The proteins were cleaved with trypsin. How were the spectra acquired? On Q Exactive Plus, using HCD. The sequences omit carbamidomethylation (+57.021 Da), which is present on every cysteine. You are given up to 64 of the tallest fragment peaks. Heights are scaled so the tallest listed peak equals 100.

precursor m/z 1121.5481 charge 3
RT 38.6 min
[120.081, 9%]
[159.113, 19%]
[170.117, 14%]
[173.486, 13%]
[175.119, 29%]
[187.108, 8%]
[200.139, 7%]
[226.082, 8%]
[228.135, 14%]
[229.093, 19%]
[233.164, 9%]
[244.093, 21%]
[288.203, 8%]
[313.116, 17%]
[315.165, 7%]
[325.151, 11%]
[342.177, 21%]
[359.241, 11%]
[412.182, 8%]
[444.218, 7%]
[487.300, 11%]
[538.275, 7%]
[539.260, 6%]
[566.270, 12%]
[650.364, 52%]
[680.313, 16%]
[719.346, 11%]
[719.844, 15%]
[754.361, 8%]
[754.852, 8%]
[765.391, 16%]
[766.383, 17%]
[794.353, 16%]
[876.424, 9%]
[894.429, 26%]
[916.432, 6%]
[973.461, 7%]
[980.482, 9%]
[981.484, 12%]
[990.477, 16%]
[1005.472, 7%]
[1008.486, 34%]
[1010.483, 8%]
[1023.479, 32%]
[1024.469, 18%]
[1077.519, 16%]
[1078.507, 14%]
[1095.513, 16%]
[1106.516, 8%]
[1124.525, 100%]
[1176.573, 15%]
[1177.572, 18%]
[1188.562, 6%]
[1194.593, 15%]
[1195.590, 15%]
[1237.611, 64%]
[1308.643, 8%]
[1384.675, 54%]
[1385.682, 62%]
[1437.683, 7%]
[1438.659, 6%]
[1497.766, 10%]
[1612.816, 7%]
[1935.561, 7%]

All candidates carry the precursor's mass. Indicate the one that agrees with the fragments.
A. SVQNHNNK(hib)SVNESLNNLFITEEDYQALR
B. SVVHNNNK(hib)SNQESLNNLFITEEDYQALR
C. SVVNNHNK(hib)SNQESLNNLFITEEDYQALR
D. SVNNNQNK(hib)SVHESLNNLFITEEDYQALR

Choice A (SVQNHNNK(hib)SVNESLNNLFITEEDYQALR).

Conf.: 90%
Assignments: 1124.53 (y9), 1237.61 (y10), 1385.68 (y11 13C), 1384.68 (y11), 650.36 (y5), 1008.49 (b8), 1023.48 (y8), 175.12 (y1), 894.43 (y7), 244.09 (int NE), 342.18 (int VQN), 159.11 (a2), 229.09 (int NN), 1177.57 (b10-NH3), 765.39 (y6), 990.48 (b8-H2O), 1077.52 (b9-H2O), 1095.51 (b9), 794.35 (b7), 680.31 (b6), 1176.57 (b10-H2O), 1195.59 (b10 13C), 719.84 (b12(2+) 13C), 1194.59 (b10), 228.14 (int VQ), 1078.51 (b9-NH3), 566.27 (b5), 981.48 (b17-NH3(2+)), 359.24 (y3), 719.35 (b12(2+)), 487.30 (y4), 1497.77 (y12), 876.42 (b15(2+)), 120.08 (F immonium), 1106.52 (y9-H2O), 288.20 (y2), 187.11 (b2), 1308.64 (b11), 412.18 (b4-NH3), 226.08 (int NE-H2O), 200.14 (int VQ-CO), 315.17 (b3), 538.28 (a5), 1005.47 (y8-H2O), 1437.68 (b12), 539.26 (b9-H2O(2+)), 1438.66 (b24(2+))